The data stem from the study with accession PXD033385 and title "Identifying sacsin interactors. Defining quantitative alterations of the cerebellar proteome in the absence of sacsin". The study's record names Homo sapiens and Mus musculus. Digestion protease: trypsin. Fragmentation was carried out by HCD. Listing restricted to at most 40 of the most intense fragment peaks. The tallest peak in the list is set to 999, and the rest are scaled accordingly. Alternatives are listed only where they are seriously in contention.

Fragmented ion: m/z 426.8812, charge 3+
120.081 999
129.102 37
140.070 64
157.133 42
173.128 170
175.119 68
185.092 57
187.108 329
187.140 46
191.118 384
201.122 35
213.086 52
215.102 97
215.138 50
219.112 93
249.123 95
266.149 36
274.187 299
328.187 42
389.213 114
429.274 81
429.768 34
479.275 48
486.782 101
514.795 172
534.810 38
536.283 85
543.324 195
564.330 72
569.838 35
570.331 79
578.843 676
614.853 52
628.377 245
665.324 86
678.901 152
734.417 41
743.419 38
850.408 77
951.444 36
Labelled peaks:
175.119  y_1 +R
274.187  y_2 +V
389.213  y_3 +D
536.283  y_4 +F
665.324  y_5 +E
850.408  y_7 +GQ
951.444  y_8 +T
215.102  b_2 +DV
328.187  b_3 +L
187.108  a_2
215.138  int LT
120.081  immonium F
Leading candidate: DVLTGQEFDVR, firm, 99%
Elemental formula: C55H87N15O20; Calculated mass: 1277.6252 Da; Precursor mass error: -2.7 ppm; Share of listed intensity explained: 42%; Backbone bonds with an ion: 8 of 10; Neutral mass: 1277.622 Da